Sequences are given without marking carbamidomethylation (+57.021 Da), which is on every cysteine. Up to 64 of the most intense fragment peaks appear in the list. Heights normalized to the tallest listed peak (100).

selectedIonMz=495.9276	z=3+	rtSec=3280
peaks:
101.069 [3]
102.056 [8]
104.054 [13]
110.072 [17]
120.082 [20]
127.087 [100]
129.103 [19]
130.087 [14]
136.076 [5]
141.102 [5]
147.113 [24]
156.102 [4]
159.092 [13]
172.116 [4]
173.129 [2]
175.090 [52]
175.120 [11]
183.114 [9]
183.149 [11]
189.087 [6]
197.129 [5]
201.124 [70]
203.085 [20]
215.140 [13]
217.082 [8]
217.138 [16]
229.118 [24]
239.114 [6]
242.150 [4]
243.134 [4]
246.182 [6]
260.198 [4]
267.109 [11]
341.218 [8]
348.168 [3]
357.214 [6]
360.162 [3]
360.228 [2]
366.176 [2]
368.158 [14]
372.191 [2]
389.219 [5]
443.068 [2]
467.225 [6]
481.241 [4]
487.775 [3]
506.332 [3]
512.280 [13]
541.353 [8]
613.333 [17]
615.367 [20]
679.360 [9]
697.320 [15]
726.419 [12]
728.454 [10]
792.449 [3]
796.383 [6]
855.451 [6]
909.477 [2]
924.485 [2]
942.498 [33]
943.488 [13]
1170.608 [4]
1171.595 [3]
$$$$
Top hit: AMIDISEITHEVK (prob. 99%)
Modifications: none | Formula: C64H108N16O22S | Monoisotopic mass: 1484.7545 Da | Cleavages seen: 9 of 12 | Neutral mass: 1484.761 Da
Assigned peaks: y1+ at 147.113, y2+ at 246.182, y4+ at 512.280, y5+ at 613.333, y6+ at 726.419, y7+ at 855.451, y8+ at 942.498, y10+ at 1170.608, b2+ at 203.085, y1-H2O+ at 129.103, y1-NH3+ at 130.087, y3-H2O+ at 357.214, y8-H2O+ at 924.485, a2+ at 175.090, internal HEV-H2O at 348.168, internal MID at 360.162, internal HEV at 366.176, internal THE at 368.158, internal THEV at 467.225, internal EITH at 481.241, immonium E at 102.056, immonium M at 104.054, immonium H at 110.072

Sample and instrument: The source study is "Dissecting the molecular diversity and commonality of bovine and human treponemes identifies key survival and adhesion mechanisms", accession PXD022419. The protease here was trypsin. Measurements were performed with Q Exactive as the instrument.